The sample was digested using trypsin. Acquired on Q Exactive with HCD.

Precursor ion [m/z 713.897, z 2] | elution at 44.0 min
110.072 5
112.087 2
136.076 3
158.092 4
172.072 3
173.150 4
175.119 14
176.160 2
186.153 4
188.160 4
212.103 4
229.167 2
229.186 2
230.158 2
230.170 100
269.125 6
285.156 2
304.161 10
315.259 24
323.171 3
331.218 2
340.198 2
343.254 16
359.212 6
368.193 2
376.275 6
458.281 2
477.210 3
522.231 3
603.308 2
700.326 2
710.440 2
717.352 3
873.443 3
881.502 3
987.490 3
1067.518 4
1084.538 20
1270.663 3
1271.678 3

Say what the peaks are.
112.087 (immonium R-NH3); 158.092 (y1-NH3+); 175.119 (y1+); 230.170 (whole tag); 269.125 (int. PNG); 285.156 (int. NGI); 304.161 (y2+); 315.259 (a1+); 343.254 (b1+); 368.193 (int. PNGV); 603.308 (y5+); 700.326 (y6-NH3+); 710.440 (b5+); 717.352 (y6+); 873.443 (y8+); 881.502 (b7+); 987.490 (y9+); 1067.518 (y10-NH3+); 1084.538 (y10+)

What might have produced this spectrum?
(tmt)-IPNGVNGIEER
Conf.: almost certain, 99%

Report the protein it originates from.
dihydropyrimidinase (KIW84_020590, A0A9D4Y5X2, Pisum sativum), residues 408 to 418; the same sequence is also encoded elsewhere (other genes: 1).

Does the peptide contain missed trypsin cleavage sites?
No missed cleavages.

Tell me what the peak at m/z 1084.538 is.
m/z 1084.538 is due to y10+, that is, the last 10 residues (PNGVNGIEER), charge 1+.

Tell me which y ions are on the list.
y1, y2, y5, y6, y8, y9 and y10.